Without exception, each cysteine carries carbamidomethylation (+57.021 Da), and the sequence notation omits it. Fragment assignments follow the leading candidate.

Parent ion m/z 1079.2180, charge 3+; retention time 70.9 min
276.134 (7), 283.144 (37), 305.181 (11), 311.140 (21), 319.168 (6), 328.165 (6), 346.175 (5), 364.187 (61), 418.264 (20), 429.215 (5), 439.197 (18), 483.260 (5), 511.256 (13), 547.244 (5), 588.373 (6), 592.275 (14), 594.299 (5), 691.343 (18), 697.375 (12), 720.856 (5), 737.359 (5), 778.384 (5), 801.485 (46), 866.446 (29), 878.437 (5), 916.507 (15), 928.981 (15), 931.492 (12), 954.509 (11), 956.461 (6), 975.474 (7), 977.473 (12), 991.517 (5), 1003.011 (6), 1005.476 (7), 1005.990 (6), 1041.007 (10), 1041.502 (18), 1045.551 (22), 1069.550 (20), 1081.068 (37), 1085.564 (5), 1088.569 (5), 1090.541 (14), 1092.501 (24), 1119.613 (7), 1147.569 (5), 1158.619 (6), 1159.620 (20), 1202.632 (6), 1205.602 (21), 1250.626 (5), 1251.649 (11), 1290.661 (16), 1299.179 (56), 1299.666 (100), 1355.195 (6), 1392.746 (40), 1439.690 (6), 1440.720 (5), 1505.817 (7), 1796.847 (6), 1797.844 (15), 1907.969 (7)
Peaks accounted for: 305.18 is y3; 346.18 is b3-H2O; 364.19 is b3; 418.26 is y4; 429.22 is internal PPSF; 439.20 is internal YFQ; 483.26 is a4; 511.26 is b4; 588.37 is y6; 592.28 is internal PPSFY; 691.34 is internal PPSFYV; 801.49 is y9; 866.45 is y17-NH3^2+; 916.51 is y10; 1045.55 is y11; 1158.62 is y12; 1250.63 is y24^2+; 1290.66 is y25-NH3^2+; 1299.18 is y25^2+; 1392.75 is y14; 1505.82 is y15
Sequence: SIYFQPPSFYVSAQDLPHIEN[+0.9840]GGVAVLTGK
Reliability: 90%
Other possibilities: none in contention
Modified residues: deamidation on N21 | Intensity explained: 43% | Source protein: Apoptosis-inducing factor 1, mitochondrial (AIFM1, O95831) | Protein positions: 202-231 | Measured neutral mass: 3234.632 Da | Residues whose order the peaks leave open: S1-Y3, P7-D15, P17-H18, G22-V24, A25-V26, T28-K30

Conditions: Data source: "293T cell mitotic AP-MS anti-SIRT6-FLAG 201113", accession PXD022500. Sample from Homo sapiens. The sample: strain: HEK293T; material: cells; treatment: paclitaxel (mitotic arrest); time: mitosis; medium: DMEM with 10% fetal bovine serum; extract: anti-FLAG immunoprecipitation, in-gel digest. Protease for the digest: trypsin. Acquired on Q Exactive HF with HCD.